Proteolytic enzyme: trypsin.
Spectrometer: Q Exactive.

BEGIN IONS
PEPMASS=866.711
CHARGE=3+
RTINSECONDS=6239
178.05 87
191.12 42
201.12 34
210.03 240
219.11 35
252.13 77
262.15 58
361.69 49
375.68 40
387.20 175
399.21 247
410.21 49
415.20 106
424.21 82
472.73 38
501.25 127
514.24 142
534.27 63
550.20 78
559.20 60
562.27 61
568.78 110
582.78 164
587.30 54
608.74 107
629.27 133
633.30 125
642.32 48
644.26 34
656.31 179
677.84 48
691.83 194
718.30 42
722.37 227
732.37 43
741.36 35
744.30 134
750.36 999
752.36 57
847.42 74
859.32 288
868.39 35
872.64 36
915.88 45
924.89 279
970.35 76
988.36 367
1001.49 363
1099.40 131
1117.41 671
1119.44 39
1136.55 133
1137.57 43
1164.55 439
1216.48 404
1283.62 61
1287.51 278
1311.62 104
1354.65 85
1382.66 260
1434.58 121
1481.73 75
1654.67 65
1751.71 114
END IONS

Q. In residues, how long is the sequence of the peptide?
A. Number of residues: 22.

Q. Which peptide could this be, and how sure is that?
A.
  MREIGYPPGYFAVEEDDDDHSR	0.99

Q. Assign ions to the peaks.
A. 750.36 [b_6], 1117.41 [y_9], 1164.55 [b_10], 1216.48 [y_10], 988.36 [y_8], 1001.49 [b_9], 859.32 [y_7], 924.89 [y_16(2+)], 1287.51 [y_11], 1382.66 [b_12], 399.21 [y_3], 722.37 [a_6], 691.83 [b_12(2+)], 656.31 [b_11(2+)], 582.78 [b_10(2+)], 514.24 [y_4], 744.30 [y_6], 629.27 [y_5], 1099.40 [y_9-H2O], 501.25 [b_9(2+)], 633.30 [PPGYFA internal], 1434.58 [y_12], 1751.71 [y_15], 608.74 [y_10(2+)], 415.20 [GYPP internal], 1311.62 [b_11], 1354.65 [a_12], 424.21 [b_7(2+)], 550.20 [y_9-H2O(2+)], 252.13 [PPG internal], 970.35 [y_8-H2O], 1481.73 [b_13], 847.42 [b_7], 1654.67 [y_14], 562.27 [PPGYF internal], 1283.62 [a_11], 559.20 [y_9(2+)], 262.15 [y_2], 587.30 [b_5], 915.88 [y_16-H2O(2+)], 732.37 [b_13-H2O(2+)], 191.12 [FA-CO internal], 375.68 [b_6(2+)], 472.73 [b_8(2+)], 219.11 [FA internal], 741.36 [b_13(2+)], 644.26 [y_11(2+)]

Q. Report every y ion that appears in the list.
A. y2, y3, y4, y5, y6, y7, y8, y9, y10, y11, y12, y14, y15 and y16.

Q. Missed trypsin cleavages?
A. Missed sites: 1, after R2.

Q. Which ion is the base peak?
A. The peak at m/z 750.36 comes from b_6, that is, the first 6 residues (MREIGY), charge 1+.